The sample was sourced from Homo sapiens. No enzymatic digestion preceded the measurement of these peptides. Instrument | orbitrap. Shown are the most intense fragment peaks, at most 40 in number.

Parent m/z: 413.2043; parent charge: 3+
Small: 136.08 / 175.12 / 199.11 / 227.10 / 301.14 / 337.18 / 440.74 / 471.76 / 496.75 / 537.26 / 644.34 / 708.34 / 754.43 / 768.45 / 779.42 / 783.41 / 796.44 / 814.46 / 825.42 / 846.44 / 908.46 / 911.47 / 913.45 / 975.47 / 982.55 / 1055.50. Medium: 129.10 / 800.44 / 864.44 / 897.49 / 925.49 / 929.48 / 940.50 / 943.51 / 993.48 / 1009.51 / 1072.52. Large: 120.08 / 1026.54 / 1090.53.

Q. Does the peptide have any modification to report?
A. Yes, it carries oxidation on M9.

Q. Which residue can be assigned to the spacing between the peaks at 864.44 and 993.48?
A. Delta = 129.04; match: glutamate (E) (residue mass 129.04).

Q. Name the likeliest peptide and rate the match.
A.
1. FPERKEREM[+15.9949] (near certain)

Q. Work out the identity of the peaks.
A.
y8-CH4SO: 1026.54
y8: 1090.53
imm. F: 120.08
b7: 943.51
y8-H2O: 1072.52
y7: 993.48
y7-CH4SO: 929.48
b7-H2O: 925.49
y6-CH4SO: 800.44
y6: 864.44
y7-H2O: 975.47
int PERKER: 796.44
y8-NH3 2+: 537.26
y5-CH4SO: 644.34
y5: 708.34
int PE-CO: 199.11
int PE: 227.10